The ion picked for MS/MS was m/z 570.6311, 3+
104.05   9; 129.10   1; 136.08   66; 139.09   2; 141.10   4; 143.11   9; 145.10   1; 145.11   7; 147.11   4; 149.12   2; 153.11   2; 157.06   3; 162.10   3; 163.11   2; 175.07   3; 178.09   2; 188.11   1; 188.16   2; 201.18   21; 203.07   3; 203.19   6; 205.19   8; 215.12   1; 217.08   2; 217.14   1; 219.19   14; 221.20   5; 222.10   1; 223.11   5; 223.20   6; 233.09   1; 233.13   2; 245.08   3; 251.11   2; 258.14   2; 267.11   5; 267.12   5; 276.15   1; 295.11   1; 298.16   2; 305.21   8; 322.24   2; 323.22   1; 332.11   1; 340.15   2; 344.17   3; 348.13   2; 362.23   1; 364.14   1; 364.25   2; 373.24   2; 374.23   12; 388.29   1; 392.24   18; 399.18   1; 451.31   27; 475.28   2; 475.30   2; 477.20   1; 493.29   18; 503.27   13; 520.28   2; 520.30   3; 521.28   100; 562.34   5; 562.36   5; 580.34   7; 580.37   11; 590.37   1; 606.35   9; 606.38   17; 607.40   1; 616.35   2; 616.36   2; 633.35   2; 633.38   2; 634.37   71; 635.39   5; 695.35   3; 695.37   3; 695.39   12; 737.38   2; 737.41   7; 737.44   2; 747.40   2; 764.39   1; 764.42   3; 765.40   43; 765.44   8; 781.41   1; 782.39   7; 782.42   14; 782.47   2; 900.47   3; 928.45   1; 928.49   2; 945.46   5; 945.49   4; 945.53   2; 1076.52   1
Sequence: (+304.21)-SEIMYSDEK(+304.21)
Certainty: very strong
Calculated monoisotopic mass: 1708.8803 Da; Error: -5.2 ppm; Backbone bonds with an ion: 8 of 8; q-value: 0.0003; Measured neutral mass: 1708.871 Da; Order not shown by the fragments: none
Peak assignments: 104.05 -> M immonium, 136.08 -> Y immonium, 203.07 -> int. SD, 267.11 -> int. MY-CO, 295.11 -> int. MY, 305.21 -> whole tag, 332.11 -> int. SDE, 364.25 -> a1, 392.24 -> b1, 451.31 -> y1, 493.29 -> a2, 503.27 -> b2-H2O, 521.28 -> b2, 562.36 -> y2-H2O, 580.37 -> y2, 606.38 -> a3, 616.36 -> b3-H2O, 634.37 -> b3, 695.39 -> y3, 737.41 -> a4, 747.40 -> b4-H2O, 764.42 -> y4-H2O, 765.40 -> b4, 782.42 -> y4, 928.45 -> y5-NH3, 928.49 -> b5, 945.49 -> y5, 1076.52 -> y6

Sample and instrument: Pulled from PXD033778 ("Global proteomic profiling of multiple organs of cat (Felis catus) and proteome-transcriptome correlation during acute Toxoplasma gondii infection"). The analysed material came from Felis catus. Sample conditions: time: 7 days post-infection. Proteolysis: trypsin. Instrument of acquisition: TripleTOF 5600.